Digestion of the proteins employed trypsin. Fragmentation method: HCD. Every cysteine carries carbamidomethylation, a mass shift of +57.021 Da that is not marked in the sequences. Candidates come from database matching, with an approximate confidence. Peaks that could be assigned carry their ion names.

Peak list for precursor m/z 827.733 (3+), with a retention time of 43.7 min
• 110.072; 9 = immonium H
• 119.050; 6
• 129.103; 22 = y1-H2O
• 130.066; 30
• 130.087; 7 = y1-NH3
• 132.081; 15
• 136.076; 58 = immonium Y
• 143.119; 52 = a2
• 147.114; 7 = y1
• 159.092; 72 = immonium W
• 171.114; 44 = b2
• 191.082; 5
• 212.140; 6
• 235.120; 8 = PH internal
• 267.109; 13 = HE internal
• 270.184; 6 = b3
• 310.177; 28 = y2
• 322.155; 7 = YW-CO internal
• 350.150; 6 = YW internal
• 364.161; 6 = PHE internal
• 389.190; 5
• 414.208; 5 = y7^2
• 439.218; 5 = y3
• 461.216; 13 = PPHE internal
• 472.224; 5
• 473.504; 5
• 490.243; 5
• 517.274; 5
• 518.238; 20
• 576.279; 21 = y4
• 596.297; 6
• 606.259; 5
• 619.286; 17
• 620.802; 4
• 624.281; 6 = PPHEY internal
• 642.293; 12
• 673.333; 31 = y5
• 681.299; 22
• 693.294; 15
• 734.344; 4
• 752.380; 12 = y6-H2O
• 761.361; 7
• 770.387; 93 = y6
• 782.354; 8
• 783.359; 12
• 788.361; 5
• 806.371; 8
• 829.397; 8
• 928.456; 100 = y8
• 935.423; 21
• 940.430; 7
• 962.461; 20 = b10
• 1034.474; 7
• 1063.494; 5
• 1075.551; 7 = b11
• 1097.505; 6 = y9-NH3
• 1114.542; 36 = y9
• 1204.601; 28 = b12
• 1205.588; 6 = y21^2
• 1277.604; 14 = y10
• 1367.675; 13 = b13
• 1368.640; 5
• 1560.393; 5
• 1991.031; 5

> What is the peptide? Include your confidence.
AVVSSDKSGMIEYWTGPPHEYK
Confidence: very strong

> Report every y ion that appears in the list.
y1, y2, y3, y4, y5, y6, y7, y8, y9, y10 and y21.